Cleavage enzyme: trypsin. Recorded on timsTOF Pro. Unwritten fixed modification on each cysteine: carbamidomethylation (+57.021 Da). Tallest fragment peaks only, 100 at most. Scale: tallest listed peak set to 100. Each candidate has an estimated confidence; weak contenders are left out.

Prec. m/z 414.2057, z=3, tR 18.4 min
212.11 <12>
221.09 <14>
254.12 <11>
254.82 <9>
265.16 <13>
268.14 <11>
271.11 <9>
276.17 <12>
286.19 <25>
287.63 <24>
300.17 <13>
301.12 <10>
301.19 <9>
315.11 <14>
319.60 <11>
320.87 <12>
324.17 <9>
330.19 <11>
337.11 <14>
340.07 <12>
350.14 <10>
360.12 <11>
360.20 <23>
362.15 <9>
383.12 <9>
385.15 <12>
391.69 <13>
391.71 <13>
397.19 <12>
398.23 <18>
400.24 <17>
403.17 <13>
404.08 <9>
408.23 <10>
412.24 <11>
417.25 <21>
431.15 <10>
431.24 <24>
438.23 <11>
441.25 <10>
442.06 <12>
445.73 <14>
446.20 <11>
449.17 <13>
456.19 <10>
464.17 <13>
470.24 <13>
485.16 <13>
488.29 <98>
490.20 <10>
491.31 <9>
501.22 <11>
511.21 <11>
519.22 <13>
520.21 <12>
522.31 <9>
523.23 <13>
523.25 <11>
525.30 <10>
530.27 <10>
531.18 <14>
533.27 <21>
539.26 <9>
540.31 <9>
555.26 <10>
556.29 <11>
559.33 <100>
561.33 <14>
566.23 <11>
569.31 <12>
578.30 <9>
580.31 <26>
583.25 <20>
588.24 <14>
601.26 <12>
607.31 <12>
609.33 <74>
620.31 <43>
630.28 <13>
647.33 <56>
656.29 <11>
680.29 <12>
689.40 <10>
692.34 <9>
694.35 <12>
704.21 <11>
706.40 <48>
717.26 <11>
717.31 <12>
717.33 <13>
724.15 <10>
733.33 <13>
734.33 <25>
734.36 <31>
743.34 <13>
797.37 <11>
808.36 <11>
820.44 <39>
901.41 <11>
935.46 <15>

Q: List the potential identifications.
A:
#1 AYADNFAANRK - 0.99

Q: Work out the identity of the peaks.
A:
286.19 → y(2)-NH3
403.17 → b(4)-H2O
417.25 → y(3)
488.29 → y(4)
559.33 → y(5)
706.40 → y(6)
820.44 → y(7)
935.46 → y(8)

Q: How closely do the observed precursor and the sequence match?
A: m/z calculated: 414.2072. Resulting error: -3.5 ppm.

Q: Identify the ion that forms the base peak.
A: For m/z 559.33, the assignment is y(5): the last 5 residues (AANRK), charge 1+.

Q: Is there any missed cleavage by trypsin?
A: The missed-cleavage count is 1, with no cut after R10.

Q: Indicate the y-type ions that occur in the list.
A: y3, y4, y5, y6, y7 and y8.